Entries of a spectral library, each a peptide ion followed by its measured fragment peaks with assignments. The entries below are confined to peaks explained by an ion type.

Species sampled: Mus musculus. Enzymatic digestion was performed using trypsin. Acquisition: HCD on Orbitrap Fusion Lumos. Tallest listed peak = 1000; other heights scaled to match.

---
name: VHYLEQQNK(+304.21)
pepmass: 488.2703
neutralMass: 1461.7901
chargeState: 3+
mz: [101.071, 102.055, 110.071, 136.076, 209.140, 237.135, 240.098, 249.160, 258.109, 273.135, 277.155, 301.130, 305.215, 312.660, 400.198, 406.197, 414.214, 451.320, 485.287, 513.282, 543.255, 548.336, 565.363, 614.329, 642.325, 676.396, 693.422, 770.386]
RelativeIntensity: [199, 70, 126, 90, 84, 692, 220, 91, 41, 41, 62, 101, 509, 39, 1000, 39, 40, 727, 55, 275, 74, 116, 459, 51, 288, 126, 53, 90]
ion: ["imm Q", "imm E", "imm H", "imm Y", "a2+", "b2+", "internal-EQ-H2O", "internal-YL-CO", "internal-EQ", "internal-HY-CO", "internal-YL", "internal-HY", "cleaved tag", "b5-H2O++", "b3+", "internal-YLE", "internal-HYL", "y1+", "a4+", "b4+", "internal-HYLE", "y2-NH3+", "y2+", "a5+", "b5+", "y3-NH3+", "y3+", "b6+"]
Conf.: confident

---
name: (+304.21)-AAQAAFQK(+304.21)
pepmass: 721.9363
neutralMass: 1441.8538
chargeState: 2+
mz: [305.215, 348.257, 376.251, 447.290, 451.321, 562.355, 575.348, 579.380, 646.384, 713.420, 717.423, 726.449, 780.465, 797.484, 864.489, 868.521, 992.543, 1067.616]
RelativeIntensity: [524, 270, 663, 201, 1000, 159, 403, 297, 548, 195, 489, 526, 341, 359, 283, 234, 306, 209]
ion: ["cleaved tag", "a1+", "b1+", "b2+", "y1+", "y2-NH3+", "b3+", "y2+", "b4+", "precursor-NH3++", "b5+", "y3+", "y4-NH3+", "y4+", "b6+", "y5+", "b7+", "y7+"]
Conf.: confident

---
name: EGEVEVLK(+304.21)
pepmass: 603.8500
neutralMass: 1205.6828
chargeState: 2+
mz: [102.055, 159.077, 169.061, 187.071, 201.123, 211.108, 229.118, 286.140, 288.119, 298.104, 305.215, 316.114, 328.187, 340.151, 358.161, 387.188, 397.172, 415.183, 451.320, 457.228, 516.231, 526.215, 544.226, 564.404, 625.280, 643.294, 663.473, 774.506, 792.516, 891.585]
RelativeIntensity: [87, 11, 113, 160, 95, 39, 277, 61, 28, 277, 46, 370, 47, 37, 45, 65, 146, 95, 778, 12, 30, 75, 85, 1000, 12, 15, 477, 97, 398, 92]
ion: ["a1+", "a2+", "b2-H2O+", "b2+", "internal-EV-CO", "internal-EV-H2O", "internal-EV", "internal-GEV", "a3+", "b3-H2O+", "cleaved tag", "b3+", "internal-VEV", "internal-EVE-H2O", "internal-EVE", "a4+", "b4-H2O+", "b4+", "y1+", "internal-EVEV", "a5+", "b5-H2O+", "b5+", "y2+", "b6-H2O+", "b6+", "y3+", "y4-H2O+", "y4+", "y5+"]
Conf.: confident

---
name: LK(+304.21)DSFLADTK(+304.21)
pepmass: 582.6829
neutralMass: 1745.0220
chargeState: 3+
mz: [120.081, 207.113, 233.165, 235.108, 261.160, 305.215, 331.214, 332.125, 350.135, 365.726, 448.264, 451.320, 546.394, 548.336, 552.369, 617.359, 635.370, 649.386, 661.423, 667.396, 720.421, 738.433, 748.454, 782.437, 833.503, 851.517, 867.527, 895.520]
RelativeIntensity: [668, 135, 147, 144, 89, 473, 101, 144, 82, 109, 108, 965, 235, 398, 816, 148, 118, 141, 293, 1000, 128, 874, 224, 299, 79, 223, 204, 409]
ion: ["imm F", "internal-SF-CO", "internal-FL-CO", "internal-SF", "internal-FL", "cleaved tag", "b3++", "internal-DSF-H2O", "internal-DSF", "b4-H2O++", "b5++", "y1+", "b2+", "internal-K(+304.21)D", "y2+", "internal-K(+304.21)DS-H2O", "internal-K(+304.21)DS", "y3-H2O+", "b3+", "y3+", "y4-H2O+", "y4+", "b4+", "internal-K(+304.21)DSF", "y5-H2O+", "y5+", "a5+", "b5+"]
Conf.: confident